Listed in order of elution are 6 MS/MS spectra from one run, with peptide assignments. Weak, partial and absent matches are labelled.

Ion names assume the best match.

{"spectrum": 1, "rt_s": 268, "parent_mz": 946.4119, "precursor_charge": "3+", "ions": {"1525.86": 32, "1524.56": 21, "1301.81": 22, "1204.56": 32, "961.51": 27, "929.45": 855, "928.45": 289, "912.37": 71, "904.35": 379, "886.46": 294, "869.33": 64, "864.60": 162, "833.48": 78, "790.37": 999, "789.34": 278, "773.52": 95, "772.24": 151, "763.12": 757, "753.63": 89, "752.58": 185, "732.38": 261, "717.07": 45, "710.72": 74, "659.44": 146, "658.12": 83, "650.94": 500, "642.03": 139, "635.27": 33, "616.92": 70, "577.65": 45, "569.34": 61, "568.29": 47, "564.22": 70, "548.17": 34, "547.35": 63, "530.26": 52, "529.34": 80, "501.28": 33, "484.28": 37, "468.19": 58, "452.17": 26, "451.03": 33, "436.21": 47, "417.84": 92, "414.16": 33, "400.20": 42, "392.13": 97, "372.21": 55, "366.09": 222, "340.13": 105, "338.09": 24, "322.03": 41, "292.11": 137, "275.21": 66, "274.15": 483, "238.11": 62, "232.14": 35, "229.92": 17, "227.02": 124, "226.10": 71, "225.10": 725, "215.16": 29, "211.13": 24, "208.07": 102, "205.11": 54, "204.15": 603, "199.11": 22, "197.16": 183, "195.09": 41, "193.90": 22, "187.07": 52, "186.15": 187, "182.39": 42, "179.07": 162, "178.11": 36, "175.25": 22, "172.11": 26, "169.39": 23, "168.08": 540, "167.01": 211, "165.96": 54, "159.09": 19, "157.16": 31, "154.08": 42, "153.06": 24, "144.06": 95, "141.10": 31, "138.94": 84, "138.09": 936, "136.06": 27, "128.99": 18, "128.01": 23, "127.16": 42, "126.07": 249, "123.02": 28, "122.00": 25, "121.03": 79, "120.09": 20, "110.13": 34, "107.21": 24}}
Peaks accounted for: -
Putative peptide: unassigned
Measured neutral mass: 2836.214 Da

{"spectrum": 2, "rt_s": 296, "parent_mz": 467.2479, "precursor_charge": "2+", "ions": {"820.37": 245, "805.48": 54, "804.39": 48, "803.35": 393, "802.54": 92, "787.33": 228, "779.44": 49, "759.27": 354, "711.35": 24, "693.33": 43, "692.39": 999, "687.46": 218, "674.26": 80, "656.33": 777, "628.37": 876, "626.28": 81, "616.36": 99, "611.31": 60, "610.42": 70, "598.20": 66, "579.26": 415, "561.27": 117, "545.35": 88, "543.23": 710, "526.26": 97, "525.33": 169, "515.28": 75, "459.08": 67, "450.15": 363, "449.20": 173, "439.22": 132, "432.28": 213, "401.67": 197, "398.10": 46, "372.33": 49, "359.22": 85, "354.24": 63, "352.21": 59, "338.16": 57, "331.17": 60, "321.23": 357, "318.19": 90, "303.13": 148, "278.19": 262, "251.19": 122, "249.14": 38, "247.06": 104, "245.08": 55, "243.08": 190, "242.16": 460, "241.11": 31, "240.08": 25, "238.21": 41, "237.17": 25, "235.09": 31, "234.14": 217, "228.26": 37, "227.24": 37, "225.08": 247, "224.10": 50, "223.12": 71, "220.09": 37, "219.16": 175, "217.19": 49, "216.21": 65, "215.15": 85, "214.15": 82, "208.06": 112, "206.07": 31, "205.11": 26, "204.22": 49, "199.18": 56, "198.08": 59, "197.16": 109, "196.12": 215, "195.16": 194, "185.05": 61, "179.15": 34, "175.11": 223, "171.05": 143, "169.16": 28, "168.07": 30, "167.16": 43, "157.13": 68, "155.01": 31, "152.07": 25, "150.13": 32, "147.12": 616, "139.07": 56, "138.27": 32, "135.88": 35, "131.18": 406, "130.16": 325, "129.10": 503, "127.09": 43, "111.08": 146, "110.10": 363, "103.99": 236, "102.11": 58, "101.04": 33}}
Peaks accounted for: -
Putative peptide: no confident match
Measured neutral mass: 932.481 Da

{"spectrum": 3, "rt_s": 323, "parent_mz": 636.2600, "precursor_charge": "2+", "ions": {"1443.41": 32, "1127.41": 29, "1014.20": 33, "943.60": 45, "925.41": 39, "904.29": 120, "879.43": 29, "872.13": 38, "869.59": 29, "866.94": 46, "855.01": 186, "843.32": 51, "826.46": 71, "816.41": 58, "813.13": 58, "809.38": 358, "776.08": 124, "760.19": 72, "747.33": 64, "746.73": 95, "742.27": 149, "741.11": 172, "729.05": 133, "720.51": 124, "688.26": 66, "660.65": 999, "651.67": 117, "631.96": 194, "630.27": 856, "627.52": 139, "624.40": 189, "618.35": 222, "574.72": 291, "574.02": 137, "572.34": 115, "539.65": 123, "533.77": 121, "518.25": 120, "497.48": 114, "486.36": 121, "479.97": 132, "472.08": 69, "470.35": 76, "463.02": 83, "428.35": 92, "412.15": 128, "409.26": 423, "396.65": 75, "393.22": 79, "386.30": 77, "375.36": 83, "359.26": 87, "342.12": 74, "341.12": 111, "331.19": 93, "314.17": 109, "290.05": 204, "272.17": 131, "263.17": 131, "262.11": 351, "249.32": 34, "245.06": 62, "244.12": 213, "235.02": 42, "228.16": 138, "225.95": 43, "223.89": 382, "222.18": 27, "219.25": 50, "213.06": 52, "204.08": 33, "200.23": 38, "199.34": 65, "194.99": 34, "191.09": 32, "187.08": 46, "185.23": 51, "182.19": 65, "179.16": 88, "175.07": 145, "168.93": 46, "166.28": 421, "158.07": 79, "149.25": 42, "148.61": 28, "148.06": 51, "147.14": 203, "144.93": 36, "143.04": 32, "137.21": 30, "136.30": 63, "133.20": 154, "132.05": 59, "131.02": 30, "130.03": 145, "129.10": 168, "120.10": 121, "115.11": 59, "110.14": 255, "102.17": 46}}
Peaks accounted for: -
Putative peptide: unidentified
Measured neutral mass: 1270.505 Da

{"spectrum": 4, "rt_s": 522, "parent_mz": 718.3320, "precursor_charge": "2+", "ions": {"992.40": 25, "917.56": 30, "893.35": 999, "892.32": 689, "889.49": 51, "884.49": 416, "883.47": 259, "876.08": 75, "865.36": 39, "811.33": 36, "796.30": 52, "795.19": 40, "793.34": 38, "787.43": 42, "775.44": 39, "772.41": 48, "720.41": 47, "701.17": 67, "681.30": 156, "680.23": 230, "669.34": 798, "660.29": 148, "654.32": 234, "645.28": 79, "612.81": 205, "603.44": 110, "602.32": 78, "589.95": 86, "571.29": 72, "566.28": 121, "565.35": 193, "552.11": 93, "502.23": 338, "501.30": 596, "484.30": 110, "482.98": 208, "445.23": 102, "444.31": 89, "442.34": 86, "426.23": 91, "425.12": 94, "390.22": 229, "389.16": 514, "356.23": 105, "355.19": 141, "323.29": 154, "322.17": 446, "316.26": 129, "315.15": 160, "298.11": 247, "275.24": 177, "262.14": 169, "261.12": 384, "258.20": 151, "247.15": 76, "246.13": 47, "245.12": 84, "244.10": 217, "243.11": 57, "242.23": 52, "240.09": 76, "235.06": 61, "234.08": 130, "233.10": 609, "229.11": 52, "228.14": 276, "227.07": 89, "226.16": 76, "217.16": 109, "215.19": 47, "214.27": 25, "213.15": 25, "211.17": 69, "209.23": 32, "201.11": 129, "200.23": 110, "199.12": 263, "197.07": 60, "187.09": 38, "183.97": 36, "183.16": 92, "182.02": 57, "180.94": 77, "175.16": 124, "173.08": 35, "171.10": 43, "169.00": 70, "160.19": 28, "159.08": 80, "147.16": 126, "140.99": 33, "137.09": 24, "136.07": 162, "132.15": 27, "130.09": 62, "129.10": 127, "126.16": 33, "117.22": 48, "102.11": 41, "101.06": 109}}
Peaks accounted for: -
Putative peptide: unassigned
Measured neutral mass: 1434.649 Da

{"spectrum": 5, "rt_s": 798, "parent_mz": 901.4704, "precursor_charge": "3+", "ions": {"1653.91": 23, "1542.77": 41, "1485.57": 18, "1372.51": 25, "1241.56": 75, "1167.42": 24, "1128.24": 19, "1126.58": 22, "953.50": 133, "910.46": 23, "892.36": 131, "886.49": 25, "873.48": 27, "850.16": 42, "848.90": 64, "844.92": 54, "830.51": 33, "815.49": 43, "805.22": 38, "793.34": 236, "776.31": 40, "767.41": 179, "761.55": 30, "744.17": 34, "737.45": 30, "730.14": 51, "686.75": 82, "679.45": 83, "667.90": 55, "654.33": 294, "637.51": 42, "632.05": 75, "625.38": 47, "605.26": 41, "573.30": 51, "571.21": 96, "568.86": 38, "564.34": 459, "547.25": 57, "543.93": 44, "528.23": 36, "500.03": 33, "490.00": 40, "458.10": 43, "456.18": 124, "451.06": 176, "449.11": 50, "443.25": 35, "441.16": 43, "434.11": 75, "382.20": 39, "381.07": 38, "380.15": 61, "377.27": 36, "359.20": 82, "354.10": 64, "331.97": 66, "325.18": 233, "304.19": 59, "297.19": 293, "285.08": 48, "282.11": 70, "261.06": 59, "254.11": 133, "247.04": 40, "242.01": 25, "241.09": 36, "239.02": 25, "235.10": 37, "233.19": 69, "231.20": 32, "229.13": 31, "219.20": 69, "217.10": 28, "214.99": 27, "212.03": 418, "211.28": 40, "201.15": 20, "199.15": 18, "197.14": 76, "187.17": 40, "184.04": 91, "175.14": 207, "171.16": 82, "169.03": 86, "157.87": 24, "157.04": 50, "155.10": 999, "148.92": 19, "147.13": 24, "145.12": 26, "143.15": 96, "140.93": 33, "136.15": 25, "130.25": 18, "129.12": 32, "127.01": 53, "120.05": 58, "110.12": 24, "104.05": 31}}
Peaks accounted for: -
Putative peptide: unidentified
Measured neutral mass: 2701.389 Da

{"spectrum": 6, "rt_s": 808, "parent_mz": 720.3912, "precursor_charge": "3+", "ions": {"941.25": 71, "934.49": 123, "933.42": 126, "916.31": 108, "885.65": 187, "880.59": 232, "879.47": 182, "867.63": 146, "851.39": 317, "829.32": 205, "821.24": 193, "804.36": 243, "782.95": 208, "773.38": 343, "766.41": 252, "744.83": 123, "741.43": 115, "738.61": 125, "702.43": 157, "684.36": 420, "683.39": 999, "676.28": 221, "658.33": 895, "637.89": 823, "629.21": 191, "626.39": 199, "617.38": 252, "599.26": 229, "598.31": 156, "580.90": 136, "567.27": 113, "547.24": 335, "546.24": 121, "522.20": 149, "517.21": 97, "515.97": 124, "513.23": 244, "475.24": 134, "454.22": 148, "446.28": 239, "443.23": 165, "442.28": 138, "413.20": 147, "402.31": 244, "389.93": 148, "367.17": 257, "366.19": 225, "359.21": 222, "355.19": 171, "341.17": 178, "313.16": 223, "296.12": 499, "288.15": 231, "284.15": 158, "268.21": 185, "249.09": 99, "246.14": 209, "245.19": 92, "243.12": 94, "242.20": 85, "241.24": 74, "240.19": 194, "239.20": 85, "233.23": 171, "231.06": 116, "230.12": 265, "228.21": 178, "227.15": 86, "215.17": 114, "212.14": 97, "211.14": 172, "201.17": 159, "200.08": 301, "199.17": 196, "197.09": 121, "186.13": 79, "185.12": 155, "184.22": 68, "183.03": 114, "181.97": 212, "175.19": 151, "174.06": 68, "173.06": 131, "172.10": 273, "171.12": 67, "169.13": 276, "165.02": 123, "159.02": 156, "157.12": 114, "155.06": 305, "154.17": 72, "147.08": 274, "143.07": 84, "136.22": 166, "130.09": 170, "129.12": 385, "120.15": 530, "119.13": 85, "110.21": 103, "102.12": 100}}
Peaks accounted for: 102.12 a1, 175.19 y1, 288.15 y2, 367.17 b4-H2O, 454.22 b5-H2O, 547.24 y5, 626.39 b7, 676.28 y6, 683.39 b8, 684.36 b8 M+1, 773.38 y7
Putative peptide: EVVGSPGGGPPRAPKPEGTTLR, probability 55% / something unlisted, probability 45%
Measured neutral mass: 2158.152 Da

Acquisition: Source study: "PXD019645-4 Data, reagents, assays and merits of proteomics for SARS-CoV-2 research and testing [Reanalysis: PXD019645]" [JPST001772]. Proteins were proteolysed with trypsin. Recorded on Orbitrap Fusion Lumos. Fragment masses are of low resolution, good to about 0.5 m/z.